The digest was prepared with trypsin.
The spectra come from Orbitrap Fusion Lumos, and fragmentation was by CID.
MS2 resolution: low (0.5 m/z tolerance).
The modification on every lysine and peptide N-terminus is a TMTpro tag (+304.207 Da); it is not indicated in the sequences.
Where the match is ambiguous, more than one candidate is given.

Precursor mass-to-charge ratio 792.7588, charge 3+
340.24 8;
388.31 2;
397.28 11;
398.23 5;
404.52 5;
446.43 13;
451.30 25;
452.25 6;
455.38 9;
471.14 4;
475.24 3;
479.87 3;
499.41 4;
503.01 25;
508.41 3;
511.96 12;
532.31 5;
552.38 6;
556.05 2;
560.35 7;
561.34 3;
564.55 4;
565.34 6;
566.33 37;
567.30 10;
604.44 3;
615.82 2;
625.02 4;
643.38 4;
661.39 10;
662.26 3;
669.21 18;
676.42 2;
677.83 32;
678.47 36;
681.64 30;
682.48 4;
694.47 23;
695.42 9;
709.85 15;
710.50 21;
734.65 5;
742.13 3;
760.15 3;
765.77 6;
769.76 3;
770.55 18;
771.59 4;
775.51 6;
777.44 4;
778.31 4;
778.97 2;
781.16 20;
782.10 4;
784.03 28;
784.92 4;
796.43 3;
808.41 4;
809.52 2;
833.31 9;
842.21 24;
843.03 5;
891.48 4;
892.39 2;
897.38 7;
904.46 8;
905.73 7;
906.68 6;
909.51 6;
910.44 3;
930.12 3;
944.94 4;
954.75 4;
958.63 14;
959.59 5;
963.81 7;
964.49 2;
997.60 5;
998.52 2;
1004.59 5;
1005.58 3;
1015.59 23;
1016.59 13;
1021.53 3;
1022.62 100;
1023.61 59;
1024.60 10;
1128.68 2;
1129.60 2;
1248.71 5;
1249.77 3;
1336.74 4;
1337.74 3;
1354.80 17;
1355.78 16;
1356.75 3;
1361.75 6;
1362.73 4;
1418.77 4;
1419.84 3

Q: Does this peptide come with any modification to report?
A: Yes. To be listed: oxidation on M5.

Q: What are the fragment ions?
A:
  451.30 y1
  566.33 y2
  694.47 y3
  958.63 y5
  1015.59 y6
  1128.68 y7
  1354.80 y9
  677.83 y9^2
  734.65 y10^2
  604.44 b3
  661.39 b4
  808.41 b5
  909.51 b6
  455.38 b6^2
  1022.62 b7
  511.96 b7^2
  560.35 b8^2
  1248.71 b9
  1361.75 b10
  681.64 b10^2
  1418.77 b11
  709.85 b11^2
  842.21 b13^2
  676.42 y3-H2O
  997.60 y6-H2O
  643.38 b4-H2O
  891.48 b6-H2O
  1004.59 b7-H2O
  452.25 y1 M+1
  567.30 y2 M+1
  662.26 b4 M+1
  695.42 y3 M+1
  809.52 b5 M+1
  892.39 b6-H2O M+1
  910.44 b6 M+1
  959.59 y5 M+1
  998.52 y6-H2O M+1
  1005.58 b7-H2O M+1
  1016.59 y6 M+1
  1023.61 b7 M+1
  1129.60 y7 M+1
  1249.77 b9 M+1
  1355.78 y9 M+1
  1362.73 b10 M+1
  1419.84 b11 M+1

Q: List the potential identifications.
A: VAEGM(ox)TLPELGYTQDK (secure, 99%)

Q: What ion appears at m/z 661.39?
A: At m/z 661.39: b4, corresponding to the first 4 residues (VAEG), charge 1+.

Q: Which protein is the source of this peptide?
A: Pyruvate carboxylase (Pcb, Q0E9E2), residues 353 to 368.

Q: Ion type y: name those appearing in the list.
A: y1, y2, y3, y5, y6, y7, y9 and y10.